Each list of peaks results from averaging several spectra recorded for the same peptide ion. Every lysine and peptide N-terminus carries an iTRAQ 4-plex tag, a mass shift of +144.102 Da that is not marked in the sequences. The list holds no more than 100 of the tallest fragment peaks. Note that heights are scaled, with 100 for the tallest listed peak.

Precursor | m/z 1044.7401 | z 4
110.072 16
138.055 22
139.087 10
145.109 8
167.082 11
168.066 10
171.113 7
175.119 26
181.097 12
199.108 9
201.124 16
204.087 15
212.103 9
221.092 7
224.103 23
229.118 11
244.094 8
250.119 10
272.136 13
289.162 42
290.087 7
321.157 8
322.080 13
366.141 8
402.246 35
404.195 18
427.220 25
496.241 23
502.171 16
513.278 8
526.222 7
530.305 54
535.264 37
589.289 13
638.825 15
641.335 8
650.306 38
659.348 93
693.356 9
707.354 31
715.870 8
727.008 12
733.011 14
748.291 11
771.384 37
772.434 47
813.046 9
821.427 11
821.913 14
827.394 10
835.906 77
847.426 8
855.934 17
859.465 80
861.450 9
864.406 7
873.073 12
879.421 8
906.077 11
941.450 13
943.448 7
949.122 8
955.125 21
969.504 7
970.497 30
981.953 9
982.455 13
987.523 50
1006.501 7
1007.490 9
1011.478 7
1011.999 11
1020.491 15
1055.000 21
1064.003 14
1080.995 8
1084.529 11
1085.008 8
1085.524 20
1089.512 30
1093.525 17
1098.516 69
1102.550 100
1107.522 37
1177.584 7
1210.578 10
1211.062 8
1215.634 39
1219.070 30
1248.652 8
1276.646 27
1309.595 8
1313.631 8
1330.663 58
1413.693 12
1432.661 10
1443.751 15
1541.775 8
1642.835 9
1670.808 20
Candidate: FQDDRVTNGVHQEPNTGSSPGS(ph)PTLDIDQSIEQLNR
Estimated confidence: likely, 65%
Next best: FQDDRVTNGVHQEPNTGSS(ph)PGSPTLDIDQSIEQLNR (unlikely, 25%)
The doubt is over which residue is modified.
Protein: Tensin-3 (Tns3, Q5SSZ5)
Peak identities for the first candidate: y9 (1102.550), y5 (659.348), y7 (859.465), b13++ (835.906), b19-H2O++ (1098.516), y11 (1330.663), y4 (530.305), y8 (987.523), y6 (772.434), y2 (289.162), y10 (1215.634), b19++ (1107.522), b3 (535.264), b12++ (771.384), y3 (402.246), b11++ (707.354), y8-NH3 (970.497), b22-H3PO4++ (1219.070), b10 (1276.646), y1 (175.119), internal PTLD (427.220), b18-H2O++ (1055.000), y9-NH3 (1085.524), b13 (1670.808), y15-H3PO4++ (855.934), internal VT (201.124), imm. H (110.072), b10++ (638.825), b17++ (1020.491), y12 (1443.751), b18++ (1064.003), b9++ (589.289), b15++ (941.450), internal PGS(ph) (322.080), y2-NH3 (272.136), internal PT-H2O (181.097), b11 (1413.693), y14++ (821.427), internal LD (229.118), b13-NH3++ (827.394), b7 iso1 (1007.490), internal PT (199.108), internal PN (212.103), y11-NH3 (1313.631), y4-NH3 (513.278), a10 (1248.652), y5-H2O (641.335), cleaved tag (145.109), y24-NH3++ (1309.595), internal QD (244.094), b7 (1006.501), y8-H2O (969.504), b17-H2O++ (1011.478), internal PT-CO (171.113), b9 (1177.584)

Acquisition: The analysed material came from Mus musculus. These are HCD spectra.